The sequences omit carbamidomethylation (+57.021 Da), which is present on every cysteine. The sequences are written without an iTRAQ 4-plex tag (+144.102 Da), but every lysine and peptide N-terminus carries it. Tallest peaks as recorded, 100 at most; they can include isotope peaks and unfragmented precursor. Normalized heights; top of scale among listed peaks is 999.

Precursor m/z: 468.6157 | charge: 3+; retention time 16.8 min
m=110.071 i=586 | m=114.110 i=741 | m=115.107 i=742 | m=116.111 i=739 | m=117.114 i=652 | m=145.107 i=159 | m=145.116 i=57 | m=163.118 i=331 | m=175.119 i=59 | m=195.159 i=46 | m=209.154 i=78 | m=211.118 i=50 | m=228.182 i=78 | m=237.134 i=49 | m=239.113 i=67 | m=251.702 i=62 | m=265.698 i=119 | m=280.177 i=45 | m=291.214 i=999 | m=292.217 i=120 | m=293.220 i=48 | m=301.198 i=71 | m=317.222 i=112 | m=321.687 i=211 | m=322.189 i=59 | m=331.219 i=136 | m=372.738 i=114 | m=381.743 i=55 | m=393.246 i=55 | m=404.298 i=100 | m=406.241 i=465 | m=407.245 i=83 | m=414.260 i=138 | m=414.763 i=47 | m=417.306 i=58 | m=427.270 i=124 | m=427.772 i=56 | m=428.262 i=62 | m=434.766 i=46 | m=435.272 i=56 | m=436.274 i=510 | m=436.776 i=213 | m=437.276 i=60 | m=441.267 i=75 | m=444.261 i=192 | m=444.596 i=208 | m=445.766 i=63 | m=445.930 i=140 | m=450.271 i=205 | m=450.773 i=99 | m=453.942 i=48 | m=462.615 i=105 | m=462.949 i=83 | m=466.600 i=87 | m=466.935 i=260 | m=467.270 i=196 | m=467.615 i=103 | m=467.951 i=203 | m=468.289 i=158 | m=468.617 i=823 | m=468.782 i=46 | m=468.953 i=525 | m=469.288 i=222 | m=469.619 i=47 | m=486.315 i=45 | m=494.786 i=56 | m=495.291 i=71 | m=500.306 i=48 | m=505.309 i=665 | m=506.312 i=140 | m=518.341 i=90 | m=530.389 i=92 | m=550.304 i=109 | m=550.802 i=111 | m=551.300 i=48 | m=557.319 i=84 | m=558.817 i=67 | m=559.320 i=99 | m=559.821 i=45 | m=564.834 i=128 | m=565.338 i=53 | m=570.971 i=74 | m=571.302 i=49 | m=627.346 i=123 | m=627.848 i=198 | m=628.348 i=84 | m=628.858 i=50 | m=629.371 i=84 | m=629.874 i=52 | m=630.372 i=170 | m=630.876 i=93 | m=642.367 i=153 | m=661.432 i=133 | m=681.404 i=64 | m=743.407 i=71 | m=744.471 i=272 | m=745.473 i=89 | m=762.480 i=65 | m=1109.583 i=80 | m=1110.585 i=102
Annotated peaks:
imm. H	110.071
reporter	114.110
reporter	115.107
reporter	116.111
reporter	117.114
b1++	209.154
internal TH-CO	211.118
internal HV	237.134
internal TH	239.113
b2++	265.698
y1	291.214
y1 isotope	292.217
y1 2nd isotope	293.220
y4++	321.687
y4++ isotope	322.189
b3++	331.219
b4-H2O++	372.738
b4++	381.743
y2	406.241
y2 isotope	407.245
b1	417.306
b5-H2O++	441.267
b5++	450.271
b5++ isotope	450.773
parent-H2O+++	462.615
parent-H2O+++ isotope	462.949
parent+++	468.617
parent+++ isotope	468.953
parent+++ 2nd isotope	469.288
parent+++ 3rd isotope	469.619
y3	505.309
y3 isotope	506.312
b2	530.389
b7++	557.319
y4	642.367
b3	661.432
b4-H2O	744.471
b4-H2O isotope	745.473
b4	762.480
Candidate: KLMTHVDK
Posterior probability: 0.99
Also possible: none
Modified residues: only the fixed ones
Calculated mass: 1402.8332 Da
Mass error: -5.6 ppm
Matched intensity: 61%
Bonds covered: 7 of 7
Protein: AP-3 complex subunit delta-1 (AP3D1, O14617)
Location: 379-386
Species: Homo sapiens
Measured neutral mass: 1402.825 Da

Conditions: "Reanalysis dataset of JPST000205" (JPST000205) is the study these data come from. Sample source (organism): Homo sapiens. Experimental condition: strain: HCT116; material: cells; health: colorectal cancer; itraq mix: metastatic clone (116, 117) vs non-metastatic parent clone (114, 115). For digestion, trypsin was used. Data were collected on LTQ Orbitrap Velos.